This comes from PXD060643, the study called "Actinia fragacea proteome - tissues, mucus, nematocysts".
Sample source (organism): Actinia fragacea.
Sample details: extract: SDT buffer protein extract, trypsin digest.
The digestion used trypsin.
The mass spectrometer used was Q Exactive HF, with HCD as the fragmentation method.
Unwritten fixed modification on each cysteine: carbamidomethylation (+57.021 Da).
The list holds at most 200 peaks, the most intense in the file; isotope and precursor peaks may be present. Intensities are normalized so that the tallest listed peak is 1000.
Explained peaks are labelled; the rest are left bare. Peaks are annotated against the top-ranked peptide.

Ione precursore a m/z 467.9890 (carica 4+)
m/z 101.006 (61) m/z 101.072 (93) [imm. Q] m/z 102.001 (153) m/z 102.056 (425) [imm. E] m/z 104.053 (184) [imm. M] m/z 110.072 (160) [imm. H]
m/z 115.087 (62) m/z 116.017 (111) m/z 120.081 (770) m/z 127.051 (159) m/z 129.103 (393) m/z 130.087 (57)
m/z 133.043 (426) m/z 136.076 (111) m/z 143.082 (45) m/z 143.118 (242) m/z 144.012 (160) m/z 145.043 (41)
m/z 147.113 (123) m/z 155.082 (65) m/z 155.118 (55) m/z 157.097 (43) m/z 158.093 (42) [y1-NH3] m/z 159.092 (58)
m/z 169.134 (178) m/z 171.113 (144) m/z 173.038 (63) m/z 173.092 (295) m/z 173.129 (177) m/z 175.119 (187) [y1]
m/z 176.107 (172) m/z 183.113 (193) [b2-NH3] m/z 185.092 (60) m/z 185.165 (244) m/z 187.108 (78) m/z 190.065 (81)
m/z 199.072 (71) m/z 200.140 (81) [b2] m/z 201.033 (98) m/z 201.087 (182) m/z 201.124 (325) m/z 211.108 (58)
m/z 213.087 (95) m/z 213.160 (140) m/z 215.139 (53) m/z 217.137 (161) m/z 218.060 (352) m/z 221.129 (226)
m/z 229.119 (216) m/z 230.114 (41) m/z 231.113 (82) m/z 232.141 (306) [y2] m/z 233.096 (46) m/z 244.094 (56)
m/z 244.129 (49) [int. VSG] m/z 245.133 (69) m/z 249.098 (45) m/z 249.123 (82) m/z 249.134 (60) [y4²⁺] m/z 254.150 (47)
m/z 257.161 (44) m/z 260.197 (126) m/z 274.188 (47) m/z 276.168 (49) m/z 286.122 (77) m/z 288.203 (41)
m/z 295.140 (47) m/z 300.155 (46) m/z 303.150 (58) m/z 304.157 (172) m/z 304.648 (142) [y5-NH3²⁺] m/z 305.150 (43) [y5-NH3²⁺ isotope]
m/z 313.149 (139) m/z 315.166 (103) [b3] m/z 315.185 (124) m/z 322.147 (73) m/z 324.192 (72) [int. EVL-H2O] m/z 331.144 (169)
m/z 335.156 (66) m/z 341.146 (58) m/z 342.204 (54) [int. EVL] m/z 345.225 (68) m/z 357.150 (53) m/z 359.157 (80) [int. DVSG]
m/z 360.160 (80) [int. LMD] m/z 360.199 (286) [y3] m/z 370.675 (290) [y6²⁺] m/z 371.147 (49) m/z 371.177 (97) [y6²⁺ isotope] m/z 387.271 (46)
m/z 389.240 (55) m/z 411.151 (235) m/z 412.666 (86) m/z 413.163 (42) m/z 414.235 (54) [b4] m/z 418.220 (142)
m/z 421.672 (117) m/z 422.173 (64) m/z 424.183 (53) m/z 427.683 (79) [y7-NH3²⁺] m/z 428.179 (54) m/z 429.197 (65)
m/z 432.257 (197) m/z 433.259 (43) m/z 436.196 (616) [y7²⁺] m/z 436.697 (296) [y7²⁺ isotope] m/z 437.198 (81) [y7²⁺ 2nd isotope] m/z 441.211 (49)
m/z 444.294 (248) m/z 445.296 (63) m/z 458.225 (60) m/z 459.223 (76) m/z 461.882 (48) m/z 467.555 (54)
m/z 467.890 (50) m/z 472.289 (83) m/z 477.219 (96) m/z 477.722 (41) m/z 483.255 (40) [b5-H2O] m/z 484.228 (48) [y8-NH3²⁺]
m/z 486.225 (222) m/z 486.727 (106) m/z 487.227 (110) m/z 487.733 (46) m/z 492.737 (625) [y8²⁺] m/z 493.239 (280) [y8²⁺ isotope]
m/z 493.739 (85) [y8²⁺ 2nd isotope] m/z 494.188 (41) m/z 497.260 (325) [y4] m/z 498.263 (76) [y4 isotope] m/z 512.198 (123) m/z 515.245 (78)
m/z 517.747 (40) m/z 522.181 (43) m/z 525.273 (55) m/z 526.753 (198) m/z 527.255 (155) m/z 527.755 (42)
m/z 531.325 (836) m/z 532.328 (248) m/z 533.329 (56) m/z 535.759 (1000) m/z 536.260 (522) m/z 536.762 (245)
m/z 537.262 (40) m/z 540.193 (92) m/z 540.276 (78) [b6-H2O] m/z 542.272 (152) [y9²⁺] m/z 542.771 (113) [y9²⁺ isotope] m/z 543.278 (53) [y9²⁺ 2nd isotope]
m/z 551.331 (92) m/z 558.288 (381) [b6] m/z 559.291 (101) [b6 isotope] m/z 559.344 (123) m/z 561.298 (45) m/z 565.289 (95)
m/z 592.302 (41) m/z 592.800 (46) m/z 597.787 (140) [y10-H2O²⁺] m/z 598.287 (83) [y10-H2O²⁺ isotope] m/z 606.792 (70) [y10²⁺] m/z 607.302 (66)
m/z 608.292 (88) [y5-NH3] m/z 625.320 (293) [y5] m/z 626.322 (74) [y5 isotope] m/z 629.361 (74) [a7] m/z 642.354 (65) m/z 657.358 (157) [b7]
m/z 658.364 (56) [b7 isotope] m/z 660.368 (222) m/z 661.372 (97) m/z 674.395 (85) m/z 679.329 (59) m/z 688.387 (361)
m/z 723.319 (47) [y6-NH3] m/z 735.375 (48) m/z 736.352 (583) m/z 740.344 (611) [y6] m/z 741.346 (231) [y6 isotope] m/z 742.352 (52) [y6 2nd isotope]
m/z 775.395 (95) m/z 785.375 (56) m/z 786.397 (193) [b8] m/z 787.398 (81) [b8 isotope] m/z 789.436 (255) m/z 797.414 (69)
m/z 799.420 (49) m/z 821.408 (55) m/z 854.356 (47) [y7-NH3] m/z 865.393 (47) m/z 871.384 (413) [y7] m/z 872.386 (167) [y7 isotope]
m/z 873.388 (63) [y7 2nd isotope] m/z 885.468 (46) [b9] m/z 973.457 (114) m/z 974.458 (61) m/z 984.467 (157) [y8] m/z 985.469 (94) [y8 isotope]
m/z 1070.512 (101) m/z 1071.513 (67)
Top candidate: AKDVSGVEVLMDQHQGR (prob. 99%)
Backbone bonds with an ion: 14 of 16; Protein match: Spectrin beta chain (LOC116290061, A0A6P8HCV3); Measured neutral mass: 1867.927 Da; Order not fixed by the main ion series: A1-K2, S5-G6